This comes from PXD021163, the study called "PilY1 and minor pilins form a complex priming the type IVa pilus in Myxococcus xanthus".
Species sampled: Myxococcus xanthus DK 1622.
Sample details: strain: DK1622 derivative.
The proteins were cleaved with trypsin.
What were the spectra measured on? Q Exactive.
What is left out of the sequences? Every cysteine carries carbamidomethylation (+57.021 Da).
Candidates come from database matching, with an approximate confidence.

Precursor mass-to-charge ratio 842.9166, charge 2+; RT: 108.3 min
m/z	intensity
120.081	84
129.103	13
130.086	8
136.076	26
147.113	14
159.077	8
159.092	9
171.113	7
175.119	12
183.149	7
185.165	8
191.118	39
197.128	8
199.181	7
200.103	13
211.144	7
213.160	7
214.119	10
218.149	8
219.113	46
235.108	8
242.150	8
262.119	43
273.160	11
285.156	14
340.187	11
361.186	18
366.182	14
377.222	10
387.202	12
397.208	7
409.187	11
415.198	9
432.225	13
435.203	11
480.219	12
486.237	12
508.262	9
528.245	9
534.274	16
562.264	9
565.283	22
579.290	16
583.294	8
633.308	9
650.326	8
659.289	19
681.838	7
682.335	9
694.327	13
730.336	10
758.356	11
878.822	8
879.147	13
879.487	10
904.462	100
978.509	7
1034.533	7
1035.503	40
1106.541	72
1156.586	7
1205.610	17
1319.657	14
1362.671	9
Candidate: AFFNVAMPLEGMMVK, confident
Mods: none | Theoretical neutral mass: 1683.8187 Da | Mass error: -0.0 ppm | Bond coverage: 11 of 14 | Protein: TonB-dependent receptor (MXAN_5726, Q1D0F9) | Location: 174-188 | Measured neutral mass: 1683.819 Da
Identified fragments:
120.081	84	imm(F)
129.103	13	y1-H2O
130.086	8	y1-NH3
136.076	26	n/a
147.113	14	y1
159.077	8	n/a
159.092	9	n/a
171.113	7	int VA
175.119	12	n/a
183.149	7	int PL-CO
185.165	8	n/a
191.118	39	a2
197.128	8	n/a
199.181	7	n/a
200.103	13	n/a
211.144	7	int PL
213.160	7	n/a
214.119	10	int NV
218.149	8	n/a
219.113	46	b2
235.108	8	n/a
242.150	8	n/a
262.119	43	int FN
273.160	11	n/a
285.156	14	int NVA
340.187	11	int PLE
361.186	18	int FNV
366.182	14	b3
377.222	10	y3
387.202	12	n/a
397.208	7	int PLEG
409.187	11	int FFN
415.198	9	n/a
432.225	13	int FNVA
435.203	11	n/a
480.219	12	b4
486.237	12	n/a
508.262	9	y4
528.245	9	int PLEGM
534.274	16	n/a
562.264	9	b5-NH3
565.283	22	y5
579.290	16	b5
583.294	8	n/a
633.308	9	b6-NH3
650.326	8	b6
659.289	19	int PLEGMM
681.838	7	n/a
682.335	9	n/a
694.327	13	y6
730.336	10	n/a
758.356	11	n/a
878.822	8	n/a
879.147	13	n/a
879.487	10	n/a
904.462	100	y8
978.509	7	n/a
1034.533	7	n/a
1035.503	40	y9
1106.541	72	y10
1156.586	7	n/a
1205.610	17	y11
1319.657	14	y12
1362.671	9	n/a